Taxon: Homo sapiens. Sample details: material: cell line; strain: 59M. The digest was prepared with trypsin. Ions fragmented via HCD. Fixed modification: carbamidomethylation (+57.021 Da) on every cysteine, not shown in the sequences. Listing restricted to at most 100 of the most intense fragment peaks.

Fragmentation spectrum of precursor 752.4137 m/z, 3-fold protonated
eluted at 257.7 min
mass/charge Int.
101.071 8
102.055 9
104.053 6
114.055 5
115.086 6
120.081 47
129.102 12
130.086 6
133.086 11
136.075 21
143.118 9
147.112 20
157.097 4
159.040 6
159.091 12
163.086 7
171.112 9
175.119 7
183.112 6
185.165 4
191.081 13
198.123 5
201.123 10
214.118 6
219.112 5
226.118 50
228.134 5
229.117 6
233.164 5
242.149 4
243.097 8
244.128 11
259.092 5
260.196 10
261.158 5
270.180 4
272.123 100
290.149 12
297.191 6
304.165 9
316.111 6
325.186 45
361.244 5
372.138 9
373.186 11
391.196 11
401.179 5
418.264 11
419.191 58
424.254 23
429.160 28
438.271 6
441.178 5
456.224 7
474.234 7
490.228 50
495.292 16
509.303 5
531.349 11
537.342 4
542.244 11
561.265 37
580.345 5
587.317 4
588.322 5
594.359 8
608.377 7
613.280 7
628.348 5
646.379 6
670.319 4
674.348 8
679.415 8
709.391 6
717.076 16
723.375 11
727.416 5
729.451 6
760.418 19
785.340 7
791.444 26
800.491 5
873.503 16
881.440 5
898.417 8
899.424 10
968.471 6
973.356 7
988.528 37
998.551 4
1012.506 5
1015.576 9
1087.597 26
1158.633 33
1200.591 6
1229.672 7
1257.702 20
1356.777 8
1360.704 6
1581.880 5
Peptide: (+43.01)-DLFAALPQVVAVDINDLGTIK, almost certain
Chemical formula: C102H167N25O32
Calculated monoisotopic mass: 2254.2209 Da
Mass error: -0.7 ppm
Protein: Rho family-interacting cell polarization regulator 1 (RIPOR1, Q6ZS17)
Species: Homo sapiens
Precursor neutral mass: 2254.219 Da
Fragment ions:
  101.071 immonium Q
  120.081 immonium F
  129.102 y(1)-H2O
  130.086 y(1)-NH3
  143.118 internal VA-CO
  147.112 y(1)
  159.040 b(1)
  171.112 internal VA
  198.123 internal PQ-CO
  201.123 y(4)-NH3 2+
  219.112 internal FA
  226.118 internal PQ
  228.134 internal QV
  229.117 internal DI
  233.164 internal LF-CO
  244.128 a(2)
  260.196 y(2)
  261.158 internal LF
  270.180 internal VVA
  272.123 b(2)
  290.149 internal FAA
  325.186 internal PQV
  361.244 y(3)
  391.196 a(3)
  401.179 b(3)-H2O
  418.264 y(4)
  419.191 b(3)
  424.254 internal PQVV
  438.271 internal LPQV
  490.228 b(4)
  495.292 internal PQVVA
  531.349 y(5)
  561.265 b(5)
  594.359 internal PQVVAV
  646.379 y(6)
  674.348 b(6)
  760.418 y(7)
  791.444 y(15) 2+
  873.503 y(8)
  988.528 y(9)
  1087.597 y(10)
  1158.633 y(11)
  1257.702 y(12)
  1356.777 y(13)
  1581.880 y(15)